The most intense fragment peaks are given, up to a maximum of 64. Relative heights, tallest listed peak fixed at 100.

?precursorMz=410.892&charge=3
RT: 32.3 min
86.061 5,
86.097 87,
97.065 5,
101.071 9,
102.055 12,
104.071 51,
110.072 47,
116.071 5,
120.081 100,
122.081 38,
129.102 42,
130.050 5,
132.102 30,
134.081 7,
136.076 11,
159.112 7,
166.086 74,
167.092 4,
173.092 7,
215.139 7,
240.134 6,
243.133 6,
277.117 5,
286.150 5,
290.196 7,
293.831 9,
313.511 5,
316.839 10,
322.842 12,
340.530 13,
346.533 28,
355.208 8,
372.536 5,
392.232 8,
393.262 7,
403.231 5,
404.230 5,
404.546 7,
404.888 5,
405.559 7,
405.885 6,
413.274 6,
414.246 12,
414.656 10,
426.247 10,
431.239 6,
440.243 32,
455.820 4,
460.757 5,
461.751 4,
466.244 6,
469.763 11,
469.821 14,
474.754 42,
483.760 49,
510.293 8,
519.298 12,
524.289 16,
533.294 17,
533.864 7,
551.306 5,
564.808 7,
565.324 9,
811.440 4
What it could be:
- REKQTVHSVF (99%)
PTMs: none
Molecular formula: C54H87N17O16
Measured neutral mass: 1229.654 Da
Order not shown by the fragments: R1-E2, Q4-H7
Annotation:
ion	m/z
imm. F	120.081
y1	166.086
b8^2	483.760
imm. H	110.072
b8-H2O^2	474.754
b7^2	440.243
b9^2	533.294
b4-H2O	524.289
b3	414.246
imm. E	102.055
imm. Q	101.071
b7-H2O^2	431.239
QTVH internal	466.244
b2	286.150
p-H2O^3	404.888

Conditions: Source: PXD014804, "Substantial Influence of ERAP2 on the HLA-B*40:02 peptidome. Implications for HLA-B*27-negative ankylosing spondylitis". The sample was taken from Homo sapiens. Sample conditions: strain: HMy2.C1R transfected with HLA-B*40:02; material: B lymphoblastoid cells; extract: HLA class I-bound peptides (W6/32 immunoaffinity, acid elution). Measurement was carried out with no protease digestion. Acquisition: HCD on Q Exactive.